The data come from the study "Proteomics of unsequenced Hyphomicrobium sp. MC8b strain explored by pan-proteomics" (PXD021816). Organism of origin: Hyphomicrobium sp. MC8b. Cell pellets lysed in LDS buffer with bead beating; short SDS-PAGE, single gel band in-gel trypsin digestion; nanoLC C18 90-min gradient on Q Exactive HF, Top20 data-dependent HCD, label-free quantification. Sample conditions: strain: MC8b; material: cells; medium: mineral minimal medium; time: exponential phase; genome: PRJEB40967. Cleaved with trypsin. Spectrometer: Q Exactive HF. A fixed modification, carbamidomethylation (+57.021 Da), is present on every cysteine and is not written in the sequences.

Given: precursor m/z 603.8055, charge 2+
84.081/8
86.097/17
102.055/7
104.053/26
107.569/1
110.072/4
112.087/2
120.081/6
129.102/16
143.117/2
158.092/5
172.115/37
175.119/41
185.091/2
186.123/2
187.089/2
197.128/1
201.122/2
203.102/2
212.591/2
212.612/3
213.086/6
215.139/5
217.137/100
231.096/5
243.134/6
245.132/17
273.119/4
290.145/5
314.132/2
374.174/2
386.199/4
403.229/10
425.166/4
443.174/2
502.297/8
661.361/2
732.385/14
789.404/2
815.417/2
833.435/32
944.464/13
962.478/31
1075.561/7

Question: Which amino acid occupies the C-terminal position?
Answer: R, that is, arginine.

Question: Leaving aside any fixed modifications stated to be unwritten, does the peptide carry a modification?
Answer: No, none to report.

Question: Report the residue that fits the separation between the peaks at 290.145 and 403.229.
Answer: A difference of 113.084 is observed; it matches leucine or isoleucine (L/I), residue mass 113.084.

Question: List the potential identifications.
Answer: MLETETVLDR [almost certain, 99%]

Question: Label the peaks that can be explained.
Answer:
immonium L/I	86.097
immonium E	102.055
immonium M	104.053
immonium R-NH3	112.087
y1-NH3	158.092
y1	175.119
int. TV	201.122
int. ET-CO	203.102
int. ET-H2O	213.086
int. LE-CO	215.139
a2	217.137
int. ET	231.096
int. LE	243.134
b2	245.132
y2-NH3	273.119
y2	290.145
b3	374.174
y3-NH3	386.199
y3	403.229
y4	502.297
y6	732.385
y7-H2O	815.417
y7	833.435
y8-H2O	944.464
y8	962.478
y9	1075.561